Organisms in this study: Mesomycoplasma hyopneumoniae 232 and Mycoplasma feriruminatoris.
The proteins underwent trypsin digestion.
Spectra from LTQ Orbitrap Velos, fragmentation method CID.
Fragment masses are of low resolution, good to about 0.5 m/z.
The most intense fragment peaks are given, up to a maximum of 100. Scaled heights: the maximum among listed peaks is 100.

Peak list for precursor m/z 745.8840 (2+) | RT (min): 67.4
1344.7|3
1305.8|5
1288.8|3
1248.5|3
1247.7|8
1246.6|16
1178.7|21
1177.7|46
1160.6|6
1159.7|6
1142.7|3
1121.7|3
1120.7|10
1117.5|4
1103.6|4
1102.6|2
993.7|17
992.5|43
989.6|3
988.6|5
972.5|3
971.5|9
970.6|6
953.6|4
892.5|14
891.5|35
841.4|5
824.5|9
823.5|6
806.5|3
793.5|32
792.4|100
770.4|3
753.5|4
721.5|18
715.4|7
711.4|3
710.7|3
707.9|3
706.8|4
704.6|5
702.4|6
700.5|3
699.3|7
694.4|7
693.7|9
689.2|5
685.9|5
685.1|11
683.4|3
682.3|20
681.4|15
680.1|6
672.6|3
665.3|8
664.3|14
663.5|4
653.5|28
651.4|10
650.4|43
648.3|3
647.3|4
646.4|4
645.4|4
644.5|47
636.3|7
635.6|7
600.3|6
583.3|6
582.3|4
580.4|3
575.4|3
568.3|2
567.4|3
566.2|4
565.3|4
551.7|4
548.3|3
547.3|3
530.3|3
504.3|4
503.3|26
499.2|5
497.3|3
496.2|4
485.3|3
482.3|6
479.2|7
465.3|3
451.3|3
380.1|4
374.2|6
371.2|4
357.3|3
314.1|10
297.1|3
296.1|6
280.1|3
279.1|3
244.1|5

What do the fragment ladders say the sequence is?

A neutral mass of 1489.753 Da follows from the precursor at m/z 745.8840 with charge 2+.

y-ion ladder, read starting at the C-terminus, from H2O plus a proton (19.018):
y ion 374.2: +355.2 = a gap, left open
y ion 503.3: +129.1 = E
y ion 650.4: +147.1 = F
y ion 721.5: +71.1 = A
y ion 792.4: +70.9 = A
y ion 891.5: +99.1 = V
y ion 992.5: +101.0 = T
y ion 1120.7: +128.2 = K/Q
y ion 1177.7: +57.0 = G
y ion 1305.8: +128.1 = K/Q
Last y ion to whole peptide (MH+): 185.0 = perhaps A + N, or G + K/Q (order unknown)

b series, read from the N-terminus, beginning at a proton (1.007):
b ion 314.1: +313.1 = a gap, left open
b ion 371.2: +57.1 = G
b ion 499.2: +128.0 = K/Q
b ion 600.3: +101.1 = T
b ion 699.3: +99.0 = V
b ion 770.4: +71.1 = A
b ion 841.4: +71.0 = A
b ion 988.6: +147.2 = F
b ion 1117.5: +128.9 = E
b ion 1344.7: +227.2 = perhaps A + R, or K/Q + V, or L/I + N (order unknown)
The gap from the last b ion to the whole peptide (MH+, less water) is 128.1, which corresponds to K/Q

Result: [185.0](K/Q)G(K/Q)TVAAFE[227.2](K/Q), incomplete where a mass is shown.

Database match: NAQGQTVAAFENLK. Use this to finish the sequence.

185.0 Da is NA, whose residues add up to 185.080.
227.2 Da is NL, whose residues add up to 227.127.
Calculated mass 1489.753 Da; observed 1489.753 Da.

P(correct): 99%
Interpreted peaks:
374.2	y3
503.3	y4
650.4	y5
721.5	y6
792.4	y7
891.5	y8
992.5	y9
1120.7	y10
1177.7	y11
1305.8	y12
653.5	y12^2+
314.1	b3
371.2	b4
499.2	b5
600.3	b6
699.3	b7
770.4	b8
841.4	b9
988.6	b10
1117.5	b11
1344.7	b13
357.3	y3-NH3
485.3	y4-H2O
1102.6	y10-H2O
1103.6	y10-NH3
1159.7	y11-H2O
644.5	y12-H2O^2+
296.1	b3-H2O
482.3	b5-NH3
582.3	b6-H2O
583.3	b6-NH3
681.4	b7-H2O
682.3	b7-NH3
824.5	b9-NH3
970.6	b10-H2O
971.5	b10-NH3
504.3	y4 isotope
651.4	y5 isotope
683.4	b7-NH3 isotope
793.5	y7 isotope
892.5	y8 isotope
972.5	b10-NH3 isotope
989.6	b10 isotope
993.7	y9 isotope
1121.7	y10 isotope
1178.7	y11 isotope